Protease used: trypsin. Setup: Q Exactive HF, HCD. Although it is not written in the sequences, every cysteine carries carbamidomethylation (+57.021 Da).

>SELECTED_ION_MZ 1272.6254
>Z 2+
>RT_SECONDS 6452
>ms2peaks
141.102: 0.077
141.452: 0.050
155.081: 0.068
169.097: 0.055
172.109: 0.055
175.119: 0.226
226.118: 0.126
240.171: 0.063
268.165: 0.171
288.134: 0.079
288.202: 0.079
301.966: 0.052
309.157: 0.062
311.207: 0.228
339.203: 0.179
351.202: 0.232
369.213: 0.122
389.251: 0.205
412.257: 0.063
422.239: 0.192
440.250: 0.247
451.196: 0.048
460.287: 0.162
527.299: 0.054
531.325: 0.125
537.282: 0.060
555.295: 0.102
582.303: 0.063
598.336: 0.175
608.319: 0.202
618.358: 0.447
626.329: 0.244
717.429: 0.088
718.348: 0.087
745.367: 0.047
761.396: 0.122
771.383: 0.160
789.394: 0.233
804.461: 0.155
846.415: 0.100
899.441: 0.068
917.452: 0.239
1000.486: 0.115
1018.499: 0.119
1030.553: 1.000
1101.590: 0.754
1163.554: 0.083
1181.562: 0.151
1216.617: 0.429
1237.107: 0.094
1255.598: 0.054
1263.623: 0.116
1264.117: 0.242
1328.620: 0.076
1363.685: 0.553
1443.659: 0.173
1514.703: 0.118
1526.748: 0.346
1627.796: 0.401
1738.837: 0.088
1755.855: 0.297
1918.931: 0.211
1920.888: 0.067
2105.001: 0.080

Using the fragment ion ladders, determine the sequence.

A neutral mass of 2543.236 Da follows from the precursor at m/z 1272.6254 with charge 2+.

The y-ion series, read from the C-terminus, with a start of 19.018 (water plus a proton):
y1 175.119: +156.101 = R
y2 288.202: +113.083 = L/I
y3 389.251: +101.049 = T
y4 460.287: +71.036 = A
y5 531.325: +71.038 = A
y6 618.358: +87.033 = S
y7 717.429: +99.071 = V
y8 804.461: +87.032 = S
y10 1030.553: +226.092 = a gap, perhaps E + P
y11 1101.590: +71.037 = A
y12 1216.617: +115.027 = D
y13 1363.685: +147.068 = F
y14 1526.748: +163.063 = Y
y15 1627.796: +101.048 = T
y16 1755.855: +128.059 = Q
y17 1918.931: +163.076 = Y
y18 2105.001: +186.070 = W
Difference between MH+ and the last y ion: 439.24 = an unassigned stretch

b ions: N-terminus first, starting mass one proton (1.007):
b2 169.097: +168.090 = a gap, perhaps A + P
b3 226.118: +57.021 = G
b4 339.203: +113.085 = L/I
b5 440.250: +101.047 = T
b6 626.329: +186.079 = W
b7 789.394: +163.065 = Y
b8 917.452: +128.058 = Q
b9 1018.499: +101.047 = T
b10 1181.562: +163.063 = Y
b11 1328.620: +147.058 = F
b12 1443.659: +115.039 = D
b13 1514.703: +71.044 = A

Putting the steps together: {168.090}GLTWYQTYFDA{226.092}SVSAATLR. This is not a full sequence. Read L as L or I.

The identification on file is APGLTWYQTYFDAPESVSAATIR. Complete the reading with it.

Gap 168.090 -> AP (168.090)
Gap 226.092 -> PE (226.095)
Its calculated mass is 2543.233 Da, and the precursor gives 2543.236.

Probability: 99%
Peak annotations: a2 141.102, internal PG 155.081, b2 169.097, y1 175.119, b3 226.118, internal PGL 268.165, internal TW 288.134, y2 288.202, a4 311.207, b4 339.203, internal PGLT 369.213, y3 389.251, a5 412.257, b5-18 422.239, b5 440.250, internal TWY 451.196, y4 460.287, y5 531.325, internal PGLTW 555.295, a6 598.336, b6-18 608.319, y6 618.358, b6 626.329, y7 717.429, a7 761.396, b7-18 771.383, b7 789.394, y8 804.461, b8-18 899.441, b8 917.452, b9-18 1000.486, b9 1018.499, y10 1030.553, y11 1101.590, b10-18 1163.554, b10 1181.562, y12 1216.617, y22^2+ 1237.107, precursor-18^2+ 1263.623, precursor-17^2+ 1264.117, b11 1328.620, y13 1363.685, b12 1443.659, b13 1514.703, y14 1526.748, y15 1627.796, y16-17 1738.837, y16 1755.855, y17 1918.931, y18 2105.001